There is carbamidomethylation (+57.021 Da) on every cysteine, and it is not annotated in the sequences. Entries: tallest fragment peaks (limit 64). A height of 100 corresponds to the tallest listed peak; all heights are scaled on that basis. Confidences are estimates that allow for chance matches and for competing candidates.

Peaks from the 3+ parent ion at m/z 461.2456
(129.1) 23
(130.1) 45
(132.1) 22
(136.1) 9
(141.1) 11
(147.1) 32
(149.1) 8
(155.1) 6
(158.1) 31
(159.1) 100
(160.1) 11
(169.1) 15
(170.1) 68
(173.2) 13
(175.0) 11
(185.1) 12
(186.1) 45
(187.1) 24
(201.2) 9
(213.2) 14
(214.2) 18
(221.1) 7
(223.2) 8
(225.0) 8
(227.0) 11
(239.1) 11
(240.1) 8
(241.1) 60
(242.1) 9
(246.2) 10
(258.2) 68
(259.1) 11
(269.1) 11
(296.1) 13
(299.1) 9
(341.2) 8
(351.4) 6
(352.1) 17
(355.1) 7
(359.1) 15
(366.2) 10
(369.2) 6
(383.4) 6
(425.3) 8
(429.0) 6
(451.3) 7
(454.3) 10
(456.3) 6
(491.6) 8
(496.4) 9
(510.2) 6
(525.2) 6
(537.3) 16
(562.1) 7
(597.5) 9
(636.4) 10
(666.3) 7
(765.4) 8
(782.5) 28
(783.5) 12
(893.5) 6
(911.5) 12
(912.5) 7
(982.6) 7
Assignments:
147.1,y1
246.2,y2
359.1,y3
496.4,y4
597.5,y5
782.5,y7
911.5,y8
456.3,y8 2+
982.6,y9
129.1,y1-H2O
130.1,y1-NH3
341.2,y3-H2O
893.5,y8-H2O
454.3,b4-NH3
258.2,a2
159.1,imm. W
783.5,y7 13C
912.5,y8 13C
Candidates:
* WVNAEGQTHLVK: 99%
Theoretical neutral mass: 1380.7150 Da
Mass error: -0.0 ppm
Share of listed intensity explained: 39%
Backbone bonds with an ion: 8 of 11
Source protein: catalase (MSMEI_6071, I7GAC8)
Protein positions: 218-229
Measured neutral mass: 1380.715 Da
Stretches of unproven order: W1-N3, G6-Q7

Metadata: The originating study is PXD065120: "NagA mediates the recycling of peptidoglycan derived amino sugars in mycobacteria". In terms of species, the sample is from Mycolicibacterium smegmatis. Conditions of this sample: material: whole cells; medium: Middlebrook 7H9; time: mid-exponential phase (OD600 0.8); genotype: nagA deletion mutant. Digestion: trypsin. Instrument: Orbitrap Fusion. The fragment scans are low resolution (about ±0.5 m/z).